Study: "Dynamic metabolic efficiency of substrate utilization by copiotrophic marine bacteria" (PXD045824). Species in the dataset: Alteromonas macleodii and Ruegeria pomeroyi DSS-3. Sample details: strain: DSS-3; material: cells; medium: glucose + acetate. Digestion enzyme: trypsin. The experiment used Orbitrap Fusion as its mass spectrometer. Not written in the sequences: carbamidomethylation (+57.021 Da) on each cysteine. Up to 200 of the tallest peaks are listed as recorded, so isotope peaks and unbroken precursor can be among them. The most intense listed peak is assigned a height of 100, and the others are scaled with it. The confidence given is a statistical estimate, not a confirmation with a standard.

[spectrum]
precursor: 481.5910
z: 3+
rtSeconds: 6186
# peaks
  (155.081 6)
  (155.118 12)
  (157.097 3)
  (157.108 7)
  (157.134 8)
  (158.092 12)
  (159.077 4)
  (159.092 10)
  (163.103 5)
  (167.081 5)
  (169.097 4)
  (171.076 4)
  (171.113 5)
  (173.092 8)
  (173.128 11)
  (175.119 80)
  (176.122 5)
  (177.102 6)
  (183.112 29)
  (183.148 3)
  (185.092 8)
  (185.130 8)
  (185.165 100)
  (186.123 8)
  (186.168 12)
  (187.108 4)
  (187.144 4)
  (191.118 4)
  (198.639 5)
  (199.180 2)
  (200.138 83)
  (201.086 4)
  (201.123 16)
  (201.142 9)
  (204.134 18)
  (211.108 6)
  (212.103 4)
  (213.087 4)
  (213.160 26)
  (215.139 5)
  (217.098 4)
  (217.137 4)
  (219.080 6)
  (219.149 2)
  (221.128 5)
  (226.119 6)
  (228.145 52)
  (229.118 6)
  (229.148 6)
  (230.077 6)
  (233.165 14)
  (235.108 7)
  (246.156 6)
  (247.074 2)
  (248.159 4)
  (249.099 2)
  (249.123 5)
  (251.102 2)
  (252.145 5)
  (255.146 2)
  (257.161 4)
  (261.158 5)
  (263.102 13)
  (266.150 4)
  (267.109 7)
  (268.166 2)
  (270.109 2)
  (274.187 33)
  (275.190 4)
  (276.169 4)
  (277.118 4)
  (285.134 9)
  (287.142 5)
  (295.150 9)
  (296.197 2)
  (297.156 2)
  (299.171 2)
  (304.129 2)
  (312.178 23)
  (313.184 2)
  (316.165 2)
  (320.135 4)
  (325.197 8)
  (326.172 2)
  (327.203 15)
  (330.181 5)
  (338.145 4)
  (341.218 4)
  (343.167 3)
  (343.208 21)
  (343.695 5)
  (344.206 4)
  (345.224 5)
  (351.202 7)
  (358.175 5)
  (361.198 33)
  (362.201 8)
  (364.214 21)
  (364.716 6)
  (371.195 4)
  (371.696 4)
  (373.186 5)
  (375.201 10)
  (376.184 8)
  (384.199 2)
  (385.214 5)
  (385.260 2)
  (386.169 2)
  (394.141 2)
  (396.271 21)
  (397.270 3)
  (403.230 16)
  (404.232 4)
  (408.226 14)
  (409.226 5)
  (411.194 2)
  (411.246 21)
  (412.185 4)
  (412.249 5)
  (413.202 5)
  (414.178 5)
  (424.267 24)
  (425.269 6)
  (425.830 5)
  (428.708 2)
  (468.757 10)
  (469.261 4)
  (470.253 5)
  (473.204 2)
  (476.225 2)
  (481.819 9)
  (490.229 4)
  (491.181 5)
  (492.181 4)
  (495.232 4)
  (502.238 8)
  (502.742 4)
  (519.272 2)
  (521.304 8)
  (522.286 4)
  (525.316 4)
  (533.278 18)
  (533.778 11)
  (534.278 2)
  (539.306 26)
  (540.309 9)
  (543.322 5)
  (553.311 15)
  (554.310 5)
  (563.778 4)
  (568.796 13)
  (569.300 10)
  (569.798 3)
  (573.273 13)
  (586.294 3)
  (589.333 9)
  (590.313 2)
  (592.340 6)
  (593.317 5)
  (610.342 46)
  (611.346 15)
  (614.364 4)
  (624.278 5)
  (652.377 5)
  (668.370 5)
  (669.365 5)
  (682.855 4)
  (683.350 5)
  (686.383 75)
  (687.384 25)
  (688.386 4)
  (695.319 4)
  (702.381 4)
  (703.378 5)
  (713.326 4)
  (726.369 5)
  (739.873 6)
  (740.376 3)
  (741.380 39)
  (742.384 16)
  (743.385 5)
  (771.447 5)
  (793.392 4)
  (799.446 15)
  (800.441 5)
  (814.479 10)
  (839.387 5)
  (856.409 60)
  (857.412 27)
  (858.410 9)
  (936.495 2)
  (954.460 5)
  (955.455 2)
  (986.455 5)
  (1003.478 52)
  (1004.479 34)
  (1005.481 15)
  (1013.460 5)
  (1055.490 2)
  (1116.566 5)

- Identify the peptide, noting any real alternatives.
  {"VINLFDMAQVHR": "confident"}

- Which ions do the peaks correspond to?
  - 157.108: y1-H2O
- 158.092: y1-NH3
- 175.119: y1
- 176.122: y1 iso1
- 185.165: a2
- 186.168: a2 iso1
- 213.160: b2
- 295.150: y2-NH3
- 299.171: int AQV
- 312.178: y2
- 313.184: y2 iso1
- 327.203: b3
- 341.218: int INL
- 371.195: y6^2
- 375.201: int NLF
- 376.184: int LFD
- 394.141: int FDM
- 411.246: y3
- 412.249: y3 iso1
- 428.708: y7^2
- 490.229: int NLFD
- 502.238: y8^2
- 502.742: y8^2 iso1
- 539.306: y4
- 540.309: y4 iso1
- 593.317: y5-NH3
- 610.342: y5
- 611.346: y5 iso1
- 702.381: b6
- 741.380: y6
- 742.384: y6 iso1
- 743.385: y6 iso2
- 839.387: y7-NH3
- 856.409: y7
- 857.412: y7 iso1
- 858.410: y7 iso2
- 986.455: y8-NH3
- 1003.478: y8
- 1004.479: y8 iso1
- 1005.481: y8 iso2
- 1116.566: y9
Further peaks fit a co-eluting peptide: RAPVEVFHEALDNIKPSVEVR/5 at m/z 481.86, with b2 228.145, y2 274.187, b3 325.197, y3 403.230, b4 424.267, b5 553.311, y5 589.333, b6 652.377, y6 686.383, b7 799.446, y7 814.479